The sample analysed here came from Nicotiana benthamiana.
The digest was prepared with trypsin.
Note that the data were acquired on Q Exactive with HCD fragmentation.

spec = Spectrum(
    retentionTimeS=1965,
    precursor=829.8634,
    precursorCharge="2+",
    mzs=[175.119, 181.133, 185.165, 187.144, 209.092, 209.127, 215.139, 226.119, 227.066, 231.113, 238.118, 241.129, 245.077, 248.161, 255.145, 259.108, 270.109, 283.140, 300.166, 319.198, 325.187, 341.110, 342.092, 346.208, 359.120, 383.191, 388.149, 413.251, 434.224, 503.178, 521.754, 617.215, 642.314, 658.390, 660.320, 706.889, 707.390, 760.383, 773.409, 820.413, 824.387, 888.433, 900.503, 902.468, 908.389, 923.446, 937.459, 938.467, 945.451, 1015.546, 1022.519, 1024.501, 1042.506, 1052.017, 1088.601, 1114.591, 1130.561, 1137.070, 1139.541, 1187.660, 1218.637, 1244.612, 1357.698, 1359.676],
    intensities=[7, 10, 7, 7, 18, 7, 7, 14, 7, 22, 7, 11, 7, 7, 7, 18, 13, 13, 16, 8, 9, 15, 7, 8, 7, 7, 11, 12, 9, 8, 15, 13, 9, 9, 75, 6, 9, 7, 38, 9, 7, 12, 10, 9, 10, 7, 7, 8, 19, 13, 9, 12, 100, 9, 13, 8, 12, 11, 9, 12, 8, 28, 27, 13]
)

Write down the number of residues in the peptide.
Its length is 15 residues.

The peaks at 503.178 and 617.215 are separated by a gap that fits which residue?
Spacing 114.037 -> asparagine (N), residue mass 114.043.

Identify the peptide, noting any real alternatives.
{"[-17.0265]-QFEDNPGDLPEDATK": "99%"}

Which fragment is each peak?
y2 = 248.161, y3 = 319.198, y4 = 434.224, y6 = 660.320, y7 = 773.409, y8 = 888.433, y9 = 945.451, y10 = 1042.506, y10++ = 521.754, b2 = 259.108, b3 = 388.149, b4 = 503.178, b5 = 617.215, y6-H2O = 642.314, y10-H2O = 1024.501, a2 = 231.113, int ED-H2O = 227.066, int ED = 245.077, int PGD = 270.109, int EDN-H2O = 341.110, int EDN = 359.120, int PGDL = 383.191

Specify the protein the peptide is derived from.
Probable methyltransferase PMT26 (LOC104221745, A0A1U7VTF5, Nicotiana sylvestris), residues 94 to 108 (other genes whose proteins hold it: 1).

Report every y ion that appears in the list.
y2, y3, y4, y6, y7, y8, y9 and y10.